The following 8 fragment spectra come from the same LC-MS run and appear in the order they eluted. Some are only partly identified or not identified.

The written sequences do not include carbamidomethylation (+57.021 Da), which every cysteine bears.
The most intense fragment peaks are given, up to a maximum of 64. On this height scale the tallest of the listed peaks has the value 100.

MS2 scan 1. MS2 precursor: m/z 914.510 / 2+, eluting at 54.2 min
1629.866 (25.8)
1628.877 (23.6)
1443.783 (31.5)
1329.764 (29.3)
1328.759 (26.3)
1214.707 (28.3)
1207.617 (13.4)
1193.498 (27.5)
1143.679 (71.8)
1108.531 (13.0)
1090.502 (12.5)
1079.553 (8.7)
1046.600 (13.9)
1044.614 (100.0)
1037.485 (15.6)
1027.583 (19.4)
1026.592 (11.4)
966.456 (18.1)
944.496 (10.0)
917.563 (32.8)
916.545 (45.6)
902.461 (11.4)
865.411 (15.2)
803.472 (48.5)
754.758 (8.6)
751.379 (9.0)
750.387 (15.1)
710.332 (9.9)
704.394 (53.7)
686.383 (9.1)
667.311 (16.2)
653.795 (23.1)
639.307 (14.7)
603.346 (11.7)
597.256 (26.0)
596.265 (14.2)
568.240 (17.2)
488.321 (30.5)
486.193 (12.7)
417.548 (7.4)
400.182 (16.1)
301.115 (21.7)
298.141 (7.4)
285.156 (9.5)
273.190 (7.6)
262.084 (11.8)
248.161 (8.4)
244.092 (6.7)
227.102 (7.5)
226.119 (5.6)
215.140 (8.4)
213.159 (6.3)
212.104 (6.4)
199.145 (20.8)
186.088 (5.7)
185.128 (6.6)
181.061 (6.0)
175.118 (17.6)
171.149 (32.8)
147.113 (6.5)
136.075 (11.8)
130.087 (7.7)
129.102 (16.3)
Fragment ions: [(175.118, "y1"), (488.321, "y4"), (603.346, "y5"), (704.394, "y6"), (803.472, "y7"), (916.545, "y8"), (1044.614, "y9"), (1143.679, "y10"), (1214.707, "y11"), (1328.759, "y12"), (1443.783, "y13"), (1628.877, "y15"), (199.145, "b2"), (686.383, "y6-H2O"), (1026.592, "y9-H2O"), (1027.583, "y9-NH3"), (596.265, "b6-NH3"), (667.311, "b7-NH3"), (1207.617, "b12-NH3"), (171.149, "a2"), (186.088, "internal-GQ"), (213.159, "internal-LV"), (244.092, "internal-QD"), (285.156, "internal-VGQ"), (301.115, "internal-GQD"), (400.182, "internal-VGQD"), (1329.764, "y12 isotope")]
Best candidate: VVGQDNAVQLVTDSIIR isolated at M+1
Confidence: 99%

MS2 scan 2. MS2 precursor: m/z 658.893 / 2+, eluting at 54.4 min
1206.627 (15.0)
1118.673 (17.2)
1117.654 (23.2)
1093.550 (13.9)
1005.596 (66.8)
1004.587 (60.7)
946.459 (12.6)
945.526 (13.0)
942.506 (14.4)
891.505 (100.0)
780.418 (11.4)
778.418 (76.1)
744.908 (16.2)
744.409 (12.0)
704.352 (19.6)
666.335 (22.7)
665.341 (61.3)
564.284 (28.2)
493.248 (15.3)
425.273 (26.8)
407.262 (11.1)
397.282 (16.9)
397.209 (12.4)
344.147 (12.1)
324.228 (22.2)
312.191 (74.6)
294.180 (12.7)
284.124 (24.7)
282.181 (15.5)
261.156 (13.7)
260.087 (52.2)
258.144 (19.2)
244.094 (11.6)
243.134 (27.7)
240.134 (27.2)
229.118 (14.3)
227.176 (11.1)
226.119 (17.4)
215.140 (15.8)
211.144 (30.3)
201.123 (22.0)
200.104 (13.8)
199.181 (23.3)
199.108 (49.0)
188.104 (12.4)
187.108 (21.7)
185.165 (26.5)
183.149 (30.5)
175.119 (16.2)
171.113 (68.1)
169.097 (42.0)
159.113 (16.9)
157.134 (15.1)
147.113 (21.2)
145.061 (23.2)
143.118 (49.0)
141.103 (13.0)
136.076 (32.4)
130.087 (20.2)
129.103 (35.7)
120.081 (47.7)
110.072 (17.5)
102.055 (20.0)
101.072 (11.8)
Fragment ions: [(175.119, "y1"), (493.248, "y4"), (564.284, "y5"), (665.341, "y6"), (778.418, "y7"), (891.505, "y8"), (1004.587, "y9"), (1117.654, "y10"), (199.108, "b2"), (312.191, "b3"), (425.273, "b4"), (294.180, "b3-H2O"), (407.262, "b4-H2O"), (171.113, "a2"), (397.282, "a4"), (324.228, "internal-PII"), (120.081, "imm F"), (1005.596, "y9 isotope")]
Best candidate: TPIILLTAFGNR isolated at M+1
Confidence: 99%

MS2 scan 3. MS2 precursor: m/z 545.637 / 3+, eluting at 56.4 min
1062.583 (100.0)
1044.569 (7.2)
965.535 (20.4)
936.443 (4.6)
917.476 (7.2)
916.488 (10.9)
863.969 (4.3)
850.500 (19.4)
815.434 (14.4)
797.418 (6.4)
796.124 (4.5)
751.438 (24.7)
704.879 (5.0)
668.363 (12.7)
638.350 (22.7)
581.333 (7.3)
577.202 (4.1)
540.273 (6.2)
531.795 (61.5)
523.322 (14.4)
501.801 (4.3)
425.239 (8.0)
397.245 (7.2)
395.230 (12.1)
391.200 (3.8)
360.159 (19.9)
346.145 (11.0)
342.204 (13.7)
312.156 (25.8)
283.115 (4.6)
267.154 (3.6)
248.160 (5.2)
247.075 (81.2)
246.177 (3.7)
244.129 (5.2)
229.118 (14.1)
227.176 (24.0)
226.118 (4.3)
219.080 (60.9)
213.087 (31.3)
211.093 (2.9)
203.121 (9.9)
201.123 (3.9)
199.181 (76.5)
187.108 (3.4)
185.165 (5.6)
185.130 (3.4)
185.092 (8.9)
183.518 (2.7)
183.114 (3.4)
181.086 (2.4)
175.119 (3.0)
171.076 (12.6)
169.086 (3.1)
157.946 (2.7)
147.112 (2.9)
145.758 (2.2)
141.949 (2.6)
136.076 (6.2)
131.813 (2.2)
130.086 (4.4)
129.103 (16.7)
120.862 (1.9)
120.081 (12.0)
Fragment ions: [(147.112, "y1"), (248.160, "y2"), (395.230, "y3"), (523.322, "y4"), (638.350, "y5"), (751.438, "y6"), (850.500, "y7"), (965.535, "y8"), (1062.583, "y9"), (531.795, "y9^2"), (581.333, "y10^2"), (227.176, "b2"), (342.204, "b3"), (129.103, "y1-H2O"), (130.086, "y1-NH3"), (1044.569, "y9-H2O"), (199.181, "a2"), (185.092, "internal-PD-CO"), (201.123, "internal-LD-CO"), (213.087, "internal-PD"), (219.080, "internal-DM-CO"), (229.118, "internal-LD"), (244.129, "internal-DK"), (247.075, "internal-DM"), (312.156, "internal-VPD"), (346.145, "internal-DMV"), (360.159, "internal-LDM"), (391.200, "internal-DKF"), (425.239, "internal-PDVI"), (668.363, "internal-PDVIDK"), (120.081, "imm F")]
Best candidate: LLDMVPDVIDKFTK isolated at M+1
Confidence: 99%

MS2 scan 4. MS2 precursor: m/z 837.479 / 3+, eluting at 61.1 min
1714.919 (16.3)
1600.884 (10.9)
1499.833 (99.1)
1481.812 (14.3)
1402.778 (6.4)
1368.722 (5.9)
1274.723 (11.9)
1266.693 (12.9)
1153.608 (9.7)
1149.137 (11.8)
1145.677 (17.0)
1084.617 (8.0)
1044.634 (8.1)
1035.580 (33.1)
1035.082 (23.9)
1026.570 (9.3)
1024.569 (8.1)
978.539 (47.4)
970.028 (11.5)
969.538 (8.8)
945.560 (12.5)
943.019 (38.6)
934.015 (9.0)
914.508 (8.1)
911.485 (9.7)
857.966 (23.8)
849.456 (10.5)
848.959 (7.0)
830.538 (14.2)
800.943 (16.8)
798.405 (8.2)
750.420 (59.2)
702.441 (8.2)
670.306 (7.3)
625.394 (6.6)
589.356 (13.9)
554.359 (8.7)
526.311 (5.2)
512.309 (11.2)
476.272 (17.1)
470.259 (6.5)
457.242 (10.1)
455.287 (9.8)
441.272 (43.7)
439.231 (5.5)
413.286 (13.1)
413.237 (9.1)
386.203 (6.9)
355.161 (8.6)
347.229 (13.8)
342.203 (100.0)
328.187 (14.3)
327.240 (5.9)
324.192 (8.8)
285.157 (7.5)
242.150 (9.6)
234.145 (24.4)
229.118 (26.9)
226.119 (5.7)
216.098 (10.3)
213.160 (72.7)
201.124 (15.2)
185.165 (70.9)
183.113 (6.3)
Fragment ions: [(234.145, "y2"), (347.229, "y3"), (476.272, "y4"), (589.356, "y5"), (702.441, "y6"), (830.538, "y7"), (945.560, "y8"), (1044.634, "y9"), (1145.677, "y10"), (1274.723, "y11"), (1402.778, "y12"), (1499.833, "y13"), (750.420, "y13^2"), (1600.884, "y14"), (800.943, "y14^2"), (1714.919, "y15"), (857.966, "y15^2"), (914.508, "y16^2"), (943.019, "y17^2"), (978.539, "y18^2"), (1035.082, "y19^2"), (1084.617, "y20^2"), (1149.137, "y21^2"), (213.160, "b2"), (342.203, "b3"), (441.272, "b4"), (554.359, "b5"), (625.394, "b6"), (1481.812, "y13-H2O"), (848.959, "y15-H2O^2"), (849.456, "y15-NH3^2"), (934.015, "y17-H2O^2"), (969.538, "y18-H2O^2"), (970.028, "y18-NH3^2"), (1026.570, "y19-NH3^2"), (324.192, "b3-H2O"), (185.165, "a2"), (183.113, "internal-TV-H2O"), (201.124, "internal-TV"), (216.098, "internal-NT"), (226.119, "internal-PQ"), (229.118, "internal-VE"), (242.150, "internal-IAG"), (285.157, "internal-GIN"), (328.187, "internal-VEV"), (355.161, "internal-PQE"), (386.203, "internal-GINT"), (413.237, "internal-EVIA"), (670.306, "internal-PQETVD"), (1035.580, "y19^2 isotope")]
Best candidate: LVEVIAGINTPQETVDKIIEISK isolated at M+1
Confidence: 99%

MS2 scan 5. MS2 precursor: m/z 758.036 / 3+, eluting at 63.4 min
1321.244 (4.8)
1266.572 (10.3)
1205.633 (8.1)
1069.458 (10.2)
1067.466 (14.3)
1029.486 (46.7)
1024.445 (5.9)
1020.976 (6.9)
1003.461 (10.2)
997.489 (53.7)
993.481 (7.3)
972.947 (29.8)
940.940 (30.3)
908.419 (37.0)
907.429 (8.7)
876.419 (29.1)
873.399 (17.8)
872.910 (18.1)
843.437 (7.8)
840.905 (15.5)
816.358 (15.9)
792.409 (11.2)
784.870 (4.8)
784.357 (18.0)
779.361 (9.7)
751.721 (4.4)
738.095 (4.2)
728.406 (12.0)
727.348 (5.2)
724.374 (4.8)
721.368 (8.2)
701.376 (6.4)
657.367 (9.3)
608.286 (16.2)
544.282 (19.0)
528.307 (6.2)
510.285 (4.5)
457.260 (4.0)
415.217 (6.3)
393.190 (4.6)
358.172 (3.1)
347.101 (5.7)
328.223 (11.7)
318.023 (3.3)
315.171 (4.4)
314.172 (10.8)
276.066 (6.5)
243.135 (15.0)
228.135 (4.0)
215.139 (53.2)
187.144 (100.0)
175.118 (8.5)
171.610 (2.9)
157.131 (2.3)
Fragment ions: [(175.118, "y1"), (393.190, "y3"), (608.286, "y5"), (721.368, "y6"), (792.409, "y7"), (907.429, "y8"), (1067.466, "y9"), (816.358, "y14^2"), (872.910, "y15^2"), (908.419, "y16^2"), (972.947, "y17^2"), (1029.486, "y18^2"), (215.139, "b2"), (328.223, "b3"), (457.260, "b4"), (528.307, "b5"), (993.481, "b9"), (1205.633, "b11"), (544.282, "y5-CH4SO"), (657.367, "y6-CH4SO"), (728.406, "y7-CH4SO"), (843.437, "y8-CH4SO"), (1003.461, "y9-CH4SO"), (784.357, "y14-CH4SO^2"), (840.905, "y15-CH4SO^2"), (876.419, "y16-CH4SO^2"), (940.940, "y17-CH4SO^2"), (997.489, "y18-CH4SO^2"), (1020.976, "y18-NH3^2"), (510.285, "b5-H2O"), (187.144, "a2"), (228.135, "internal-LN"), (243.135, "internal-LE"), (276.066, "internal-CD"), (314.172, "internal-LEA"), (347.101, "internal-CDA")]
Best candidate: TILEALNTDLVCDAINTAM[+15.9949]R and a sodium ion in place of a proton (+21.982 Da), position not fixed by the fragments
Confidence: 90%

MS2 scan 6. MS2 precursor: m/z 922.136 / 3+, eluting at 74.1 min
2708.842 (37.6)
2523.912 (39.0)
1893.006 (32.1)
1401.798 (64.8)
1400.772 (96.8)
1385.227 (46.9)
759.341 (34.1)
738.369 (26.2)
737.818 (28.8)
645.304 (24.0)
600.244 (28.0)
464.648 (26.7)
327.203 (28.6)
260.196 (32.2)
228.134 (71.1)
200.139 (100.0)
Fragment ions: [(260.196, "y2"), (1400.772, "y12"), (228.134, "b2"), (327.203, "b3"), (200.139, "a2")]
Best candidate: NIVQCLEDYDIPLYLSHTITDIK isolated at M+1
Confidence: 60%

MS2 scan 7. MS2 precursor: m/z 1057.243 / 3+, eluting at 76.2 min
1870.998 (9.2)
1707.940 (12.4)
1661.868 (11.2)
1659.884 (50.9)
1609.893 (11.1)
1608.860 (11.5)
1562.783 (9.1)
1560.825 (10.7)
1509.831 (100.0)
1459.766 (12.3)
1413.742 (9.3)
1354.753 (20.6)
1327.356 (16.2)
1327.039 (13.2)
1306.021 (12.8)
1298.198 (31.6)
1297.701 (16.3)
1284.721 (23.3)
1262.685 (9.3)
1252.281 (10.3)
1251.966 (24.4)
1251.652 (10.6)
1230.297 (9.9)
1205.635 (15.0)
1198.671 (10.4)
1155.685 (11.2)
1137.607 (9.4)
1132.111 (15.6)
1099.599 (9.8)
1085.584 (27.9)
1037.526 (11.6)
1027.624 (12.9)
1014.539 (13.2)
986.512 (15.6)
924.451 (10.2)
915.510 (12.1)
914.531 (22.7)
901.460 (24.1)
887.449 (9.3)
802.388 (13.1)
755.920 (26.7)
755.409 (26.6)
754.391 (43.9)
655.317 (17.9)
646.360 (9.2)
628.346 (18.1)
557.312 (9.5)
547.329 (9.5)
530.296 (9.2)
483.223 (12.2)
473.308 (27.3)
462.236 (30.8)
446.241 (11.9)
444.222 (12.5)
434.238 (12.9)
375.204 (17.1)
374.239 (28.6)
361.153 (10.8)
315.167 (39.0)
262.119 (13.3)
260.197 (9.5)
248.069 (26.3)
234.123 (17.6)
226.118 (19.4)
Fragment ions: [(260.197, "y2"), (374.239, "y3"), (473.308, "y4"), (914.531, "y8"), (1027.624, "y9"), (1155.685, "y10"), (1284.721, "y11"), (1509.831, "y13"), (755.409, "y13^2"), (1707.940, "y15"), (1870.998, "y16"), (1132.111, "y20^2"), (1205.635, "y21^2"), (1297.701, "y23^2"), (315.167, "b3"), (462.236, "b4"), (646.360, "b6"), (1560.825, "b14"), (1659.884, "b15"), (444.222, "b4-H2O"), (557.312, "b5-H2O"), (628.346, "b6-H2O"), (434.238, "a4"), (226.118, "internal-PQ"), (234.123, "internal-NF-CO"), (262.119, "internal-NF"), (375.204, "internal-INF"), (446.241, "internal-NFLA"), (483.223, "internal-PQEQ"), (655.317, "internal-PASHYV"), (1298.198, "y23^2 isotope")]
Best candidate: SINFLAIFPASHYVVPQEQIEQAIVNIK isolated at M+1
Confidence: 99%

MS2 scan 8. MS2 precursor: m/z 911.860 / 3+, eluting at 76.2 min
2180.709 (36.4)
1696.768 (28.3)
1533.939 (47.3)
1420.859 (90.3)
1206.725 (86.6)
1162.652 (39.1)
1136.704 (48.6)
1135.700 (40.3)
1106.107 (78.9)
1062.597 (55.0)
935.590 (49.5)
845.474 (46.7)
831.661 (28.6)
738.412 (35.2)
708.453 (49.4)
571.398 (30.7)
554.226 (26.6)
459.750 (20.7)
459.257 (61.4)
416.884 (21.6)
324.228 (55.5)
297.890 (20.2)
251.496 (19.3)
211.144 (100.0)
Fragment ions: [(571.398, "y5"), (708.453, "y6"), (935.590, "y8"), (1135.700, "y10"), (1206.725, "y11"), (1420.859, "y13"), (1533.939, "y14"), (1062.597, "y20^2"), (1106.107, "y21^2"), (1162.652, "y22^2"), (845.474, "y24^3"), (211.144, "internal-PI"), (324.228, "internal-PII"), (1136.704, "y10 isotope")]
Best candidate: VVPIISGGN[+0.9840]M[+15.9949]DVITIASLVQHGLIIR isolated at M+1
Confidence: 85%

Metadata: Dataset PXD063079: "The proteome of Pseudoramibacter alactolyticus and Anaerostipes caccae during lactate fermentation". Species listed for the study: Anaerostipes caccae and Pseudoramibacter alactolyticus. Conditions of this sample: material: cells; time: mid-exponential phase. The sample was digested using trypsin. Instrument: Q Exactive; fragmentation: HCD.